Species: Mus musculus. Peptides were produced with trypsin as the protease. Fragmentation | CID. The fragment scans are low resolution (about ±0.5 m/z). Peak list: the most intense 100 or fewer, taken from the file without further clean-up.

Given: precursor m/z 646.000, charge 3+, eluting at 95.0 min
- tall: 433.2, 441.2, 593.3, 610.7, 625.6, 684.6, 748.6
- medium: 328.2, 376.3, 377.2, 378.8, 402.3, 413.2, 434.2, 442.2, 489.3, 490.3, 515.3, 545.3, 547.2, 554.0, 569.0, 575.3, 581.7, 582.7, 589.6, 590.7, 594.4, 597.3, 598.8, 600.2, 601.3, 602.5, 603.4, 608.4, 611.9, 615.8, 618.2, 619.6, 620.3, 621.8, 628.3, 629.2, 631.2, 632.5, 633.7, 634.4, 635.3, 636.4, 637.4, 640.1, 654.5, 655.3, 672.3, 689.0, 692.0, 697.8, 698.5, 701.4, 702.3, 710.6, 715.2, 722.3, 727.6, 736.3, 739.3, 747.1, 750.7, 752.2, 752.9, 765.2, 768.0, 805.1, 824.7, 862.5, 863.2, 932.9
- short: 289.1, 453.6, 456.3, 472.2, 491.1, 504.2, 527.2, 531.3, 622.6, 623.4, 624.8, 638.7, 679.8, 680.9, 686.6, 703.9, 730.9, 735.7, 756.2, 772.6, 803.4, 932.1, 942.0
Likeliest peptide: (ac)-AVDIQPAC(cam)LGLYC(cam)GK(tmt) 99%
Mods: acetylation on the N-terminus, carbamidomethylation on C8, carbamidomethylation on C13 and a TMT 6/10/11-plex tag on K15
Molecular formula: C82[13C]4H139N20[15N]O25S2
Calculated monoisotopic mass: 1934.9797 Da
Explained intensity: 38%
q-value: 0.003
Neutral mass: 1934.978 Da
Labelled peaks:
b3 328.2
y1 376.3
y1 isotope 377.2
y4(2+) 378.8
y2 433.2
y2 isotope 434.2
b4 441.2
b4 isotope 442.2
y3 593.3
y3 isotope 594.4
y8(2+) 600.2
precursor-H2O(3+) 640.1
b12(2+) 672.3
y10(2+) 684.6
y11(2+) 748.6
b13(2+) 752.2
y12(2+) 805.1
y13(2+) 862.5